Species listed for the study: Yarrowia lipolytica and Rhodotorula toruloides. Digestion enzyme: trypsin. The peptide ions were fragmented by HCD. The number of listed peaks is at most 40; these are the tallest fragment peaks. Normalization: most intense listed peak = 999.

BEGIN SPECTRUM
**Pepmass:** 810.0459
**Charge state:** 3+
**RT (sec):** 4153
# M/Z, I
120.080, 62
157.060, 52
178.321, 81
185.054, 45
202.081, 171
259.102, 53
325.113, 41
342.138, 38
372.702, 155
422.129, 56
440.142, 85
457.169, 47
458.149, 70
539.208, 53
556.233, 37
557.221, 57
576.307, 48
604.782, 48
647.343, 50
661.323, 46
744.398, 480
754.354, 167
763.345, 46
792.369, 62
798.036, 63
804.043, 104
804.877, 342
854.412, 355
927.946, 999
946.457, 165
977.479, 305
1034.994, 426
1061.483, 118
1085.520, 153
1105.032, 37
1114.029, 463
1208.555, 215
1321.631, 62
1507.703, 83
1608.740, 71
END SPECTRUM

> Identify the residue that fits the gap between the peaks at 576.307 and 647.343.
The step is 71.036; alanine (A) has residue mass 71.037 and matches it.

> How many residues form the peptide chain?
Its length is 23 residues.

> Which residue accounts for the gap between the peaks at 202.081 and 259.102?
The spacing of 57.021 matches glycine (G), whose residue mass is 57.021.

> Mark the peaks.
576.307: y5; 647.343: y6; 744.398: y7; 372.702: y7^2+; 946.457: y9; 1061.483: y10; 1208.555: y11; 604.782: y11^2+; 1321.631: y12; 661.323: y12^2+; 1507.703: y14; 754.354: y14^2+; 1608.740: y15; 804.877: y15^2+; 854.412: y16^2+; 927.946: y17^2+; 977.479: y18^2+; 1034.994: y19^2+; 1085.520: y20^2+; 1114.029: y21^2+; 202.081: b2; 259.102: b3; 1105.032: y21-H2O^2+; 185.054: b2-NH3; 342.138: b4-H2O; 457.169: b5-H2O; 458.149: b5-NH3; 556.233: b6-H2O; 557.221: b6-NH3; 804.043: parent-H2O^3+; 120.080: F immonium

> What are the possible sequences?
#1 SNGTDVFVTGEIFDSDPAGSERK - 99%

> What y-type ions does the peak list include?
y5, y6, y7, y9, y10, y11, y12, y14, y15, y16, y17, y18, y19, y20 and y21.